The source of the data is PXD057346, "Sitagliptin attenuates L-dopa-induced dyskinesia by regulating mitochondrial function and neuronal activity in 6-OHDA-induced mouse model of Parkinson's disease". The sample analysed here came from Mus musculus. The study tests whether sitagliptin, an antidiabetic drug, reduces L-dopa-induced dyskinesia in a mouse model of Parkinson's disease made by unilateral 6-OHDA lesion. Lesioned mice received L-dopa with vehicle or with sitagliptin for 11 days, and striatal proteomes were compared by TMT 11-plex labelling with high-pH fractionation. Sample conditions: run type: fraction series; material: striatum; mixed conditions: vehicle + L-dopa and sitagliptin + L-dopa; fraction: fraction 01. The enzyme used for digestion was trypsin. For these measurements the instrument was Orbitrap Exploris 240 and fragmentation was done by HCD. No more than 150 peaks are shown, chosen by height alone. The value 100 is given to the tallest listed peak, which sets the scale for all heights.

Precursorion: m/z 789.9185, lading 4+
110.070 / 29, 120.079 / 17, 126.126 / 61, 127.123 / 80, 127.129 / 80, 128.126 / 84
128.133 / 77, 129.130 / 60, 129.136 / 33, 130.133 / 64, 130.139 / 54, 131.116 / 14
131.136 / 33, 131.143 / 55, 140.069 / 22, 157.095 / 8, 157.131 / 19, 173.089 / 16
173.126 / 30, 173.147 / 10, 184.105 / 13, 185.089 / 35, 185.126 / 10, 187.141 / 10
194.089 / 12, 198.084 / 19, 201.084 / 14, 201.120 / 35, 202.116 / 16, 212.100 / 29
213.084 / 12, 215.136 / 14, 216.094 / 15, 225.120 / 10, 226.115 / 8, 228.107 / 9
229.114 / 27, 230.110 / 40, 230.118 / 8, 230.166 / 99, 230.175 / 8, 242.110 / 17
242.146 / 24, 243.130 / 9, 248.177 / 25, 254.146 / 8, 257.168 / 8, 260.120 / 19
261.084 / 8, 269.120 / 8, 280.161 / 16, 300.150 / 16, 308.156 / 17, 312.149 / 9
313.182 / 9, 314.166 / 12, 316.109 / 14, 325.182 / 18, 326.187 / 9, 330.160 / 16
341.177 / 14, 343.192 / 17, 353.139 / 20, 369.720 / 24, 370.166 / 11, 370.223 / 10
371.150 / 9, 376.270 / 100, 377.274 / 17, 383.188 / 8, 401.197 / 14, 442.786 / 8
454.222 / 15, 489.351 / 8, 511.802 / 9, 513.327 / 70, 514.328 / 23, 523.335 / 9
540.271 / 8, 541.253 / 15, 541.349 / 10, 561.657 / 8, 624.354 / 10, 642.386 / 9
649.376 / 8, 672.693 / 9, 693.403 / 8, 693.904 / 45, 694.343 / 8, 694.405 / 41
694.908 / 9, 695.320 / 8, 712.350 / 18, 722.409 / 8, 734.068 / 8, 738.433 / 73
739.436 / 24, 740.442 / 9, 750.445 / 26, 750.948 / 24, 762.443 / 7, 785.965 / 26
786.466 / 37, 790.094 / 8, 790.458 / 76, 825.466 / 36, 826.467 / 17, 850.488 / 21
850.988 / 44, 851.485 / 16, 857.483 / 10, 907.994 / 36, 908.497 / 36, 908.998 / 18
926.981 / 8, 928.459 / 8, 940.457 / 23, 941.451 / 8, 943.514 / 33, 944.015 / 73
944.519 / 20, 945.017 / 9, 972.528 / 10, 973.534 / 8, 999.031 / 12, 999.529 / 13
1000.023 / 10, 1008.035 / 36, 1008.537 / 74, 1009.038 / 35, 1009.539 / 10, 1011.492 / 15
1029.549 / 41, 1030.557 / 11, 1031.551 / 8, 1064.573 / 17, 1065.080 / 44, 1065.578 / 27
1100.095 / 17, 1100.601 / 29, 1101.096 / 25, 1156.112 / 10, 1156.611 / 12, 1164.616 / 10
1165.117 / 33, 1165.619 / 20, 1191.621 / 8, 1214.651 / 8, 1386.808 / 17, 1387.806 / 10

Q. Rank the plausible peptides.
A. {"QTLQSATVEAIEADEAIK(tmt)GFSPQHK(tmt)": 0.99}

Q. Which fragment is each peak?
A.
376.270 → y1
513.327 → y2
257.168 → y2++
738.433 → y4
369.720 → y4++
825.466 → y5
972.528 → y6
1029.549 → y7
1386.808 → y8
693.904 → y8++
750.445 → y9++
785.965 → y10++
850.488 → y11++
907.994 → y12++
943.514 → y13++
1008.035 → y14++
1100.095 → y16++
1164.616 → y17++
230.110 → b2
343.192 → b3
624.354 → y3-NH3
999.031 → y14-H2O++
1156.112 → y17-NH3++
212.100 → b2-H2O
213.084 → b2-NH3
325.182 → b3-H2O
454.222 → b4-NH3
540.271 → b5-H2O
541.253 → b5-NH3
712.350 → b7-H2O
940.457 → b9-H2O
1011.492 → b10-H2O
202.116 → a2
157.095 → int. SP-CO
157.131 → int. AI-CO
173.089 → int. AT
173.126 → int. TV-CO
185.089 → int. SP
185.126 → int. AI
187.141 → int. TL-CO
198.084 → int. QS-H2O
201.084 → int. EA
201.120 → int. TV
215.136 → int. TL
216.094 → int. QS
225.120 → int. IE-H2O
226.115 → int. PQ
229.114 → int. VE
242.110 → int. SAT-H2O
242.146 → int. LQ
243.130 → int. IE
260.120 → int. SAT
300.150 → int. VEA
312.149 → int. TVE-H2O
314.166 → int. EAI
316.109 → int. EAD
330.160 → int. TVE
401.197 → int. ATVE
649.376 → int. K(tmt)GFS
110.070 → H immonium
120.079 → F immonium
230.166 → tag ion
126.126 → reporter
127.123 → reporter
127.129 → reporter
128.126 → reporter
128.133 → reporter
129.130 → reporter
129.136 → reporter
130.133 → reporter
130.139 → reporter
131.136 → reporter
131.143 → reporter
230.118 → int. VE 13C
326.187 → b3-H2O 13C
370.223 → y4++ 13C
377.274 → y1 13C
514.328 → y2 13C
694.405 → y8++ 13C
694.908 → y8++ 13C2
739.436 → y4 13C
740.442 → y4 13C2
750.948 → y9++ 13C
786.466 → y10++ 13C
826.467 → y5 13C
850.988 → y11++ 13C
851.485 → y11++ 13C2
908.497 → y12++ 13C
908.998 → y12++ 13C2
944.015 → y13++ 13C
944.519 → y13++ 13C2
945.017 → y13++ 13C3
973.534 → y6 13C
999.529 → y14-H2O++ 13C
1000.023 → y14-H2O++ 13C2
1008.537 → y14++ 13C
1009.038 → y14++ 13C2
1009.539 → y14++ 13C3
1030.557 → y7 13C
1031.551 → y7 13C2
1100.601 → y16++ 13C
1101.096 → y16++ 13C2
1156.611 → y17-NH3++ 13C
1387.806 → y8 13C